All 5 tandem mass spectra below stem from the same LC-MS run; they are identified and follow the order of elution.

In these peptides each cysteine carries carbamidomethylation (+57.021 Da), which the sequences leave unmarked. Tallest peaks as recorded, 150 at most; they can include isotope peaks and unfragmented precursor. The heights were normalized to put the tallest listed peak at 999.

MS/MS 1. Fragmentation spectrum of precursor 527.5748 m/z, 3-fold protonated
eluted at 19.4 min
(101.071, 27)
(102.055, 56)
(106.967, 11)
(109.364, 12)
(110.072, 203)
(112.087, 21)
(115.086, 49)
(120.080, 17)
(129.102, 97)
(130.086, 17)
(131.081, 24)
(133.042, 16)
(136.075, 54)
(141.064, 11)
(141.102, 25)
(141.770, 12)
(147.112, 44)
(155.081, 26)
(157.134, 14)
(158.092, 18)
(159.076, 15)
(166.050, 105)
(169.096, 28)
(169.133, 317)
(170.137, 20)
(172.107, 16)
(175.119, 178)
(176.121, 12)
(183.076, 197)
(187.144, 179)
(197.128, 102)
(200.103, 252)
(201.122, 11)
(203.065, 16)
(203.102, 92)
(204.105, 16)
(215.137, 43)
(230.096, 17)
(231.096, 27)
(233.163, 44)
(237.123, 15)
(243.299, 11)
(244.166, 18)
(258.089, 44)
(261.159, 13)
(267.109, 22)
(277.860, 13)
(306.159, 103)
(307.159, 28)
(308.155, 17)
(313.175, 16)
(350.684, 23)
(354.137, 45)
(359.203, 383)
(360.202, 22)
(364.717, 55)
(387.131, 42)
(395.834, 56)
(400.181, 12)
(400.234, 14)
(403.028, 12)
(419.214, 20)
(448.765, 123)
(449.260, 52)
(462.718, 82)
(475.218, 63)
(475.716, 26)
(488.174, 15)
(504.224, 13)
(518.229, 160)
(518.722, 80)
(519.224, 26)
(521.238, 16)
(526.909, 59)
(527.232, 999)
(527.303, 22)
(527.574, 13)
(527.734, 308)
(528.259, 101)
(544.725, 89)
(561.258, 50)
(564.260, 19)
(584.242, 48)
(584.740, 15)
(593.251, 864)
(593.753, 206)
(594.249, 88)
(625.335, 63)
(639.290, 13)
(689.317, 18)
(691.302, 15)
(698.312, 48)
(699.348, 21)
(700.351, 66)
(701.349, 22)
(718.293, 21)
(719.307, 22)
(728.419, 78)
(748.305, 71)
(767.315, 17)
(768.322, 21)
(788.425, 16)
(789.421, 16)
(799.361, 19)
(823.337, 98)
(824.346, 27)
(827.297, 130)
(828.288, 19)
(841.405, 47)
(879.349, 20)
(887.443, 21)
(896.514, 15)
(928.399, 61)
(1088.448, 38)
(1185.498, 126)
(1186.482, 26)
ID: AQPVPCETHSDPSR
Confidence: 99%
Assigned peaks:
- 101.071: immonium Q
- 102.055: immonium E
- 110.072: immonium H
- 112.087: immonium R-NH3
- 133.042: immonium C(cam)
- 158.092: y1-NH3
- 169.133: int PV-CO
- 170.137: int PV-CO M+1
- 172.107: a2
- 175.119: y1
- 176.121: y1 M+1
- 183.076: b2-NH3
- 197.128: int PV
- 200.103: b2
- 203.065: int SD
- 203.102: int ET-CO
- 204.105: int ET-CO M+1
- 230.096: int PC-CO
- 231.096: int ET
- 258.089: int PC
- 359.203: y3
- 387.131: int PCE
- 400.181: y7^2+
- 527.574: precursor^3+
- 544.725: y9^2+
- 561.258: y5
- 584.242: y10-H2O^2+
- 584.740: y10-H2O^2+ M+1
- 593.251: y10^2+
- 593.753: y10^2+ M+1
- 594.249: y10^2+ M+2
- 691.302: y12^2+
- 698.312: y6
- 799.361: y7
- 928.399: y8
- 1088.448: y9
- 1185.498: y10

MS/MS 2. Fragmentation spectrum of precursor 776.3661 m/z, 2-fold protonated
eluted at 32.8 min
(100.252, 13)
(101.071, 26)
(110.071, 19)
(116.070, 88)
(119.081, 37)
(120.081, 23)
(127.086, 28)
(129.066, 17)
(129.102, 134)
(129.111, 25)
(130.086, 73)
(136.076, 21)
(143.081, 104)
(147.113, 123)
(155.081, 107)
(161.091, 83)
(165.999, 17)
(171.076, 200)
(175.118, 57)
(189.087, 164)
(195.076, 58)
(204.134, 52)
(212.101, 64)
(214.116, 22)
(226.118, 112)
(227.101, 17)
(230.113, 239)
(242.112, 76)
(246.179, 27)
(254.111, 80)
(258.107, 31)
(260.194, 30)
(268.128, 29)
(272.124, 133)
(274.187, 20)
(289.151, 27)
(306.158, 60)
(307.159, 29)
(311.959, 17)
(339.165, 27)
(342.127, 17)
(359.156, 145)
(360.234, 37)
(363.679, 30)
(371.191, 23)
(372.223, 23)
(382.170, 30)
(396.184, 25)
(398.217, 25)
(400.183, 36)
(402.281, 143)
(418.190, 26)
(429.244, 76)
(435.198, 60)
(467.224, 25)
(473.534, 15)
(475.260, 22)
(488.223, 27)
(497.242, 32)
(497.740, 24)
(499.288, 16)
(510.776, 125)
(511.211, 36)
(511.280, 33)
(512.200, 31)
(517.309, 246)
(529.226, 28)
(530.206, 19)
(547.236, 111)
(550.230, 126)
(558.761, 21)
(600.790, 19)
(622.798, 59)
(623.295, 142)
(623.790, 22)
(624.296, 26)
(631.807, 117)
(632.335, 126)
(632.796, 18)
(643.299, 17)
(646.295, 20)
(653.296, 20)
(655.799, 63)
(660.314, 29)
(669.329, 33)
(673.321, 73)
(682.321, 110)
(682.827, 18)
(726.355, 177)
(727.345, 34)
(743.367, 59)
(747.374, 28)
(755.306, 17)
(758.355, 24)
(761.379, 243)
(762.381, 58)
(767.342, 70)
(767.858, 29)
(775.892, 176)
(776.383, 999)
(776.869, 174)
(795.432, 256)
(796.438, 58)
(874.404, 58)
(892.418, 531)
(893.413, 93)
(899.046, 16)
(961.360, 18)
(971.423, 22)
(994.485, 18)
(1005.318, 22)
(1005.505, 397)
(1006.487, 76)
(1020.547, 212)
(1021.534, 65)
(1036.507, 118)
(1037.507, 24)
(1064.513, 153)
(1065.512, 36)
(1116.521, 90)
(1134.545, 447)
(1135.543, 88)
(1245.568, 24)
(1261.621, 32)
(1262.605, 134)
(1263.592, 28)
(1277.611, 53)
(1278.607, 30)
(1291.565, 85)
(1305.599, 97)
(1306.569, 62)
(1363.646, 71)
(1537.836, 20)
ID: STTQELMEDDRVK
Confidence: 99%
Assigned peaks:
- 101.071: immonium Q
- 129.102: y1-H2O
- 130.086: y1-NH3
- 147.113: y1
- 161.091: a2
- 171.076: b2-H2O
- 189.087: b2
- 212.101: int TQ-H2O
- 230.113: int TQ
- 246.179: y2
- 258.107: int QE
- 272.124: b3-H2O
- 359.156: int TQE
- 371.191: int QEL
- 400.183: b4-H2O
- 402.281: y3
- 418.190: b4
- 517.309: y4
- 529.226: b5-H2O
- 530.206: b5-NH3
- 547.236: b5
- 622.798: y10-H2O^2+
- 623.295: y10-NH3^2+
- 631.807: y10^2+
- 632.335: y5
- 643.299: b6-NH3
- 660.314: b6
- 673.321: y11-H2O^2+
- 743.367: y6-H2O
- 761.379: y6
- 762.381: y6 M+1
- 767.858: precursor-NH3^2+
- 874.404: y7-H2O
- 892.418: y7
- 1005.505: y8
- 1134.545: y9
- 1135.543: y9 M+1
- 1245.568: y10-NH3
- 1262.605: y10
- 1306.569: b11
- 1363.646: y11

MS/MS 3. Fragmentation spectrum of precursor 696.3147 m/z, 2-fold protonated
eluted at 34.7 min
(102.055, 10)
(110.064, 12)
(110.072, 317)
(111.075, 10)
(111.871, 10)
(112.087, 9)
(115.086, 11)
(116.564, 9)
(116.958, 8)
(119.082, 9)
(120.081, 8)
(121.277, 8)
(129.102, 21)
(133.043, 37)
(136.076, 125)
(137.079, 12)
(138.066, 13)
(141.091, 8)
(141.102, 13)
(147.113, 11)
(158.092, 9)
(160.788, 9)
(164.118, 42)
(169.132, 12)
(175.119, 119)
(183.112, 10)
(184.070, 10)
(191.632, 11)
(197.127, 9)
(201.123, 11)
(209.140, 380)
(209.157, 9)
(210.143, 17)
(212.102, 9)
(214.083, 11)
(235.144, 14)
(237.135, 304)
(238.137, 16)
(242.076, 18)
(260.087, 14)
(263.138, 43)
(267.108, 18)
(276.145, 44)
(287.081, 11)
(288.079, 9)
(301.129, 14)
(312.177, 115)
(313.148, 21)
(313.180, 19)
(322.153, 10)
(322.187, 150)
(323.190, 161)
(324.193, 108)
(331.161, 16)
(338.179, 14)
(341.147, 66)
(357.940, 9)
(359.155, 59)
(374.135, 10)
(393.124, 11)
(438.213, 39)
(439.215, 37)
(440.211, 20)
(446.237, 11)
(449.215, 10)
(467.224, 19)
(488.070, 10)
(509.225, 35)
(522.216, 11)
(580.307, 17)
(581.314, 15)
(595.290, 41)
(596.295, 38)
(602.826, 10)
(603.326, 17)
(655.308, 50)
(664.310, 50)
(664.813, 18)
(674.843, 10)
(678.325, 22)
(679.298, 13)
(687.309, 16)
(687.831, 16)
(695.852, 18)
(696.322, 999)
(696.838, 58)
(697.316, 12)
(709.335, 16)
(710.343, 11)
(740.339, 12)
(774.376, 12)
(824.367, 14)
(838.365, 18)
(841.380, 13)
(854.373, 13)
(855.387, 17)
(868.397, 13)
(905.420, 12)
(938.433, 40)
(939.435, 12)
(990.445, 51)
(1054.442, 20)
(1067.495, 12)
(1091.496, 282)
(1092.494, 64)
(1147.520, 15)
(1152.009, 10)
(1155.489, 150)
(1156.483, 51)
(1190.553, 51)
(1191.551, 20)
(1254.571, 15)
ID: HVTSECLGWM[+15.9949]R
Confidence: 95%
Assigned peaks:
- 102.055: immonium E
- 110.072: immonium H
- 111.075: immonium H M+1
- 112.087: immonium R-NH3
- 133.043: immonium C(cam)
- 158.092: y1-NH3
- 175.119: y1
- 209.140: a2
- 210.143: a2 M+1
- 237.135: b2
- 238.137: b2 M+1
- 322.153: y2
- 331.161: y5-NH3^2+
- 338.179: b3
- 664.310: precursor-CH4SO^2+
- 664.813: precursor-CH4SO^2+ M+1
- 687.309: precursor-H2O^2+
- 838.365: y6
- 990.445: y8-CH4SO
- 1054.442: y8
- 1091.496: y9-CH4SO
- 1092.494: y9-CH4SO M+1
- 1155.489: y9
- 1156.483: y9 M+1
- 1190.553: y10-CH4SO
- 1191.551: y10-CH4SO M+1
- 1254.571: y10

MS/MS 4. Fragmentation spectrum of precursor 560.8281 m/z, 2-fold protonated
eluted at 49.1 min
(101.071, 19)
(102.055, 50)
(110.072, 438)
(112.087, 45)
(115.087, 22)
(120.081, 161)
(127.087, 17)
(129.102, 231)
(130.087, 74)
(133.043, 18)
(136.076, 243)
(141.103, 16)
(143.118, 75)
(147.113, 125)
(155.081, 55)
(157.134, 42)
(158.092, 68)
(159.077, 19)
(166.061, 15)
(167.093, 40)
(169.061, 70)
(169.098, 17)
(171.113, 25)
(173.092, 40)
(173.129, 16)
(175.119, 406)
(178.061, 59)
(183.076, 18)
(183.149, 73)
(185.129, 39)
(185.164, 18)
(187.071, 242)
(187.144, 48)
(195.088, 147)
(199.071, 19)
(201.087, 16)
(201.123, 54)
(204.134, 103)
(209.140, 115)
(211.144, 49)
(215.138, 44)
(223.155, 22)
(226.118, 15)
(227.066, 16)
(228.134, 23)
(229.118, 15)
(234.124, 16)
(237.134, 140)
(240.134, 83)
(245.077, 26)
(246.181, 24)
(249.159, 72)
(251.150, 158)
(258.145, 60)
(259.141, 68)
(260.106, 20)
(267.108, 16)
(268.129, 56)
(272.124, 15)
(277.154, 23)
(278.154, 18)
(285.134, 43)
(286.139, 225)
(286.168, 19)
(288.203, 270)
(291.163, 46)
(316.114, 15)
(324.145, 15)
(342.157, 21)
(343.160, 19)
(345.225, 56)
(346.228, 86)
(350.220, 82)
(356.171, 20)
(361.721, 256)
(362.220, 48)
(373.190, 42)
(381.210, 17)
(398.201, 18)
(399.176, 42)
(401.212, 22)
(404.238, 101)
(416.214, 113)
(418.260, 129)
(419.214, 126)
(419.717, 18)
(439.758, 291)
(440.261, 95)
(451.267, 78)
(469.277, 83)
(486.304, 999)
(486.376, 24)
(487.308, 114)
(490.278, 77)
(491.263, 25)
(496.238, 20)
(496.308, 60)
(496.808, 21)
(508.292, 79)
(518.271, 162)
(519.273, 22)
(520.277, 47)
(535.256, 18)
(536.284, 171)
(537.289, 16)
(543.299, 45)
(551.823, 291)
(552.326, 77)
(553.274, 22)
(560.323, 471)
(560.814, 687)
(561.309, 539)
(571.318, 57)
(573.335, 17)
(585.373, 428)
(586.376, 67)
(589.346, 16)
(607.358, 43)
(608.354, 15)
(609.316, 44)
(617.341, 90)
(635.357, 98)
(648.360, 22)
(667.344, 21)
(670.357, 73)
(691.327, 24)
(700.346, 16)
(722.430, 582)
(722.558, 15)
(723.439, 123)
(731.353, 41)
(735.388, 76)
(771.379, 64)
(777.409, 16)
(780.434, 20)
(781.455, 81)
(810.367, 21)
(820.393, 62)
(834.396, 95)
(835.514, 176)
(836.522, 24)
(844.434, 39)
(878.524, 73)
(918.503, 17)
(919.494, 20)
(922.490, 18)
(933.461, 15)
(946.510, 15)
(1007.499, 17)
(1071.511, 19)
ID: EGVLHVPITR
Confidence: 99%
Assigned peaks:
- 102.055: a1
- 110.072: immonium H
- 112.087: immonium R-NH3
- 158.092: y1-NH3
- 159.077: a2
- 169.061: b2-H2O
- 175.119: y1
- 183.149: int PI-CO
- 187.071: b2
- 187.144: int IT-CO
- 209.140: int HV-CO
- 211.144: int PI
- 215.138: int IT
- 223.155: int LH-CO
- 237.134: int HV
- 251.150: int LH
- 258.145: a3
- 259.141: y2-NH3
- 268.129: b3-H2O
- 286.139: b3
- 350.220: int VLH
- 361.721: y6^2+
- 362.220: y6^2+ M+1
- 381.210: b4-H2O
- 418.260: y7^2+
- 469.277: y4-NH3
- 486.304: y4
- 487.308: y4 M+1
- 496.308: y9^2+
- 496.808: y9^2+ M+1
- 518.271: b5-H2O
- 519.273: b5-H2O M+1
- 536.284: b5
- 537.289: b5 M+1
- 551.823: precursor-H2O^2+
- 552.326: precursor-H2O^2+ M+1
- 585.373: y5
- 586.376: y5 M+1
- 607.358: a6
- 617.341: b6-H2O
- 635.357: b6
- 722.430: y6
- 723.439: y6 M+1
- 835.514: y7
- 836.522: y7 M+1
Likely co-fragmented peptide: GHFGPINSVAFHPDGK (3+), giving y1 147.113, b2 195.088, y2 204.134, b3 342.157, b4 399.176, y4 416.214, y5 553.274, b6 609.316, y6 700.346, y7 771.379

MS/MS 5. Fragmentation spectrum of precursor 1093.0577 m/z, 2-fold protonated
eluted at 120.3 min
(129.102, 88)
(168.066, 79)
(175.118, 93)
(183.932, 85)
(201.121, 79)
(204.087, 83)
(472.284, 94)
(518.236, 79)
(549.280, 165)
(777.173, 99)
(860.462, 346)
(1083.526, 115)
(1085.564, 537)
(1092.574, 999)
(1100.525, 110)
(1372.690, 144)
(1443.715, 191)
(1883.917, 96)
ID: IILNCQATGEPQPTITWSR
Confidence: 90%
Assigned peaks:
- 175.118: y1
- 549.280: y4
- 860.462: y7
- 1083.526: b10-NH3
- 1085.564: y9
- 1100.525: b10
- 1372.690: y12
- 1443.715: y13

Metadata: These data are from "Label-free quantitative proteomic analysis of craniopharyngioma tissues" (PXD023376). The specimen is from Homo sapiens. Frozen tumor tissue digested with trypsin; label-free nanoLC-MS/MS on Ultimate 3000 RSLC with EASY-Spray C18 50 cm column coupled to Q Exactive Plus, data-dependent top-15 HCD acquisition. Sample conditions: material: tumor tissue; clinical group: adamantinomatous craniopharyngioma. The peptides come from proteins digested with trypsin. Spectra were acquired by HCD fragmentation; the instrument was Q Exactive Plus.